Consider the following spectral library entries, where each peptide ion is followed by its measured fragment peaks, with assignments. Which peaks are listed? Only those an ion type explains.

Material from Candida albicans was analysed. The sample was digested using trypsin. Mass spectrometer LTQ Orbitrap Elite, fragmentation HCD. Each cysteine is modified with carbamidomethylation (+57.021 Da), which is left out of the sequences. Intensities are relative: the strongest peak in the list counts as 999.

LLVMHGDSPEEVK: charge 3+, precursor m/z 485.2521
	102.056  217 <imm(E)>
	110.072  994 <imm(H)>
	129.103  858 <y(1)-H2O>
	130.087  547 <y(1)-NH3>
	147.114  999 <y(1)>
	199.182  627 <a(2)>
	227.177  160 <b(2)>
	246.182  260 <y(2)>
	499.235  514 <y(9)(2+)>
	564.755  127 <y(10)(2+)>
	727.379  266 <parent(2+)>
	860.403  287 <y(8)>
	997.462  124 <y(9)>
Assignment confidence: 0.99

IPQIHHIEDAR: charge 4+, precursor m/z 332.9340
	110.072  999 <imm(H)>
	158.093  97 <y(1)-NH3>
	175.120  282 <y(1)>
	215.140  163 <int(IE-CO)>
	223.156  134 <int(IH-CO)>
	226.120  177 <int(PQ)>
	243.135  94 <int(IE)>
	246.157  827 <y(2)>
	251.151  154 <int(IH)>
	275.127  73 <int(HH)>
	339.204  70 <b(3)>
	361.187  101 <y(3)>
	370.690  138 <y(6)(2+)>
	439.221  113 <y(7)(2+)>
	476.265  107 <int(PQIH)>
	490.228  194 <y(4)>
	551.281  70 <y(9)-NH3(2+)>
	603.313  266 <y(5)>
	740.372  271 <y(6)>
Assignment confidence: 0.99

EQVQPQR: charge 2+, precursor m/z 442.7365
	102.056  158 <a(1)>
	175.120  524 <y(1)>
	240.099  473 <b(2)-H2O>
	258.110  170 <b(2)>
	339.169  194 <b(3)-H2O>
	383.206  168 <y(3)-NH3>
	400.233  999 <y(3)>
	511.268  153 <y(4)-NH3>
	528.293  282 <y(4)>
	627.361  494 <y(5)>
Assignment confidence: 0.99

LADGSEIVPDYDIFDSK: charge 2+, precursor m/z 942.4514
	120.082  628 <imm(F)>
	129.103  493 <y(1)-H2O>
	136.076  509 <imm(Y)>
	147.114  288 <y(1)>
	157.134  190 <a(2)>
	185.129  169 <b(2)>
	234.146  193 <y(2)>
	312.157  168 <int(VPD)>
	491.180  372 <int(PDYD)>
	496.240  269 <y(4)>
	555.245  181 <b(6)-H2O>
	573.252  244 <b(6)>
	609.329  232 <y(5)>
	1099.501  999 <y(9)>
	1198.564  338 <y(10)>
	1199.568  388 <y(10)+i>
Assignment confidence: 0.99